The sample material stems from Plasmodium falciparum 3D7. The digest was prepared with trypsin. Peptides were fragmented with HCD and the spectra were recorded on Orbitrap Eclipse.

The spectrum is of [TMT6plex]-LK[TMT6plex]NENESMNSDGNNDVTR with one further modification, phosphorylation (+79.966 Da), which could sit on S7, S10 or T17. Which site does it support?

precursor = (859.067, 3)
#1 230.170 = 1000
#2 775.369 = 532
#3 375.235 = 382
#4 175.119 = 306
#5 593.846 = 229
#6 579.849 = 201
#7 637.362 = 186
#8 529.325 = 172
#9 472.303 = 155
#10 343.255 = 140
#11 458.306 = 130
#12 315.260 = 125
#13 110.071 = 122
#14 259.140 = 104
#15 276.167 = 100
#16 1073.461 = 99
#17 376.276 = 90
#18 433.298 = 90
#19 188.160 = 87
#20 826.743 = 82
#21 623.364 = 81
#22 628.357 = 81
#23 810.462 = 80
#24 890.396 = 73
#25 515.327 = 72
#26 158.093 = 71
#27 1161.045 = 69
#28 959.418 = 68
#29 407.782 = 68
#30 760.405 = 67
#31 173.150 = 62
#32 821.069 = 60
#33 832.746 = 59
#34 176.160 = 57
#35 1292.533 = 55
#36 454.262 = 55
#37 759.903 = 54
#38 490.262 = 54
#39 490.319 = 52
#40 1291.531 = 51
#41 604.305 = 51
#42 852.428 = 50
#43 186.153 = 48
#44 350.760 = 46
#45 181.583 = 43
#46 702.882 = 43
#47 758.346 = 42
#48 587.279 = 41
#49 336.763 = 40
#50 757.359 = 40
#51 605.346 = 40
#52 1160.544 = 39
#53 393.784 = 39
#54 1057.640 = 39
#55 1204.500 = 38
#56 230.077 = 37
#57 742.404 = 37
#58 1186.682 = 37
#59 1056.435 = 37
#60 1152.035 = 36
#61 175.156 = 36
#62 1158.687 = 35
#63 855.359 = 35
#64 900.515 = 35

S10 carries the modification: [TMT6plex]-LK[TMT6plex]NENESMNS[Phospho]DGNNDVTR. S10 accounts for b7^2+ at 637.362, b8^2+ at 702.882 and b9^2+ at 759.903, which S7 cannot do. It is S10, and not T17, that fits y2 at 276.167, y3 at 375.235 and y7 at 775.369.

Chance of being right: 99%
Ion assignments:
158.093 y1-NH3
175.119 y1
230.077 int ND
230.170 tag ion
259.140 y2-NH3
276.167 y2
315.260 a1
343.255 b1
350.760 b2^2+
375.235 y3
407.782 b3^2+
472.303 b4^2+
490.262 y4
529.325 b5^2+
587.279 y5-NH3
593.846 b6^2+
604.305 y5
628.357 b7-H2O^2+
637.362 b7^2+
702.882 b8^2+
757.359 y7-H2O
758.346 y7-NH3
759.903 b9^2+
760.405 b9^2+ isotope
775.369 y7
890.396 y8
959.418 y9-H3PO4
1057.640 b5
1073.461 y10-H3PO4
1158.687 a6
1186.682 b6
1204.500 y11-H3PO4
1291.531 y12-H3PO4
1292.533 y12-H3PO4 isotope